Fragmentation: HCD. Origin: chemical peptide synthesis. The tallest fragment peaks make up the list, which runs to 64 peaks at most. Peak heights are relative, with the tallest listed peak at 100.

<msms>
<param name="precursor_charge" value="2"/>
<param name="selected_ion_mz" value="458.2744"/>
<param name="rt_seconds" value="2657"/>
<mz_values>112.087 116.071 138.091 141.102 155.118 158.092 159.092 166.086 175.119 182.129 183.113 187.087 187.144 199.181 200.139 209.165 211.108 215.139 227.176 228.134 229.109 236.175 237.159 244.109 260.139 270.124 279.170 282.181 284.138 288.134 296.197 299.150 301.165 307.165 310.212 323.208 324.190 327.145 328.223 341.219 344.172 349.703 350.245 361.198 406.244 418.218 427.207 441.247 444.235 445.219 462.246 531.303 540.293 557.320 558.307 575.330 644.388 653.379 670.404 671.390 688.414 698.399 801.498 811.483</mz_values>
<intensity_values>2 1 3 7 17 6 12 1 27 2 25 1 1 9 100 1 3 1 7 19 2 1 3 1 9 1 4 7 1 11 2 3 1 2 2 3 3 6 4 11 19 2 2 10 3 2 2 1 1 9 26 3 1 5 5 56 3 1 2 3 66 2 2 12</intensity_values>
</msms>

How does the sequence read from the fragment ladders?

The precursor, m/z 458.2744 with charge state 2+, has neutral mass 914.534 Da.

y fragments, read from the C-terminus, starting with one water and one proton (19.018):
y1 175.119: +156.101 = R
y2 361.198: +186.079 = W
y3 462.246: +101.048 = T
y4 575.330: +113.084 = L/I
y5 688.414: +113.084 = L/I
y6 801.498: +113.084 = L/I
Last y ion to MH+: 114.04 = N

In the b series, reading runs from the N-terminus and begins at a proton (1.007):
b2 228.134: +227.127 = a gap (could be A + R, or L/I + N, or Q + V, in either order)
b3 341.219: +113.085 = L/I

The peptide that matches is NLLLTWR, with a calculated mass of 914.534 Da. These steps cannot tell L from I.

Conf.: very strong
Assigned peaks:
175.12 y1
361.20 y2
462.25 y3
575.33 y4
688.41 y5
801.50 y6
228.13 b2
341.22 b3
158.09 y1-NH3
344.17 y2-NH3
444.24 y3-H2O
445.22 y3-NH3
557.32 y4-H2O
558.31 y4-NH3
670.40 y5-H2O
671.39 y5-NH3
211.11 b2-NH3
323.21 b3-H2O
324.19 b3-NH3
200.14 a2
187.14 internal-LT-CO
199.18 internal-LL-CO
215.14 internal-LT
227.18 internal-LL
260.14 internal-TW-CO
270.12 internal-TW-H2O
288.13 internal-TW
310.21 internal-LLT-H2O
328.22 internal-LLT
112.09 imm R-NH3
159.09 imm W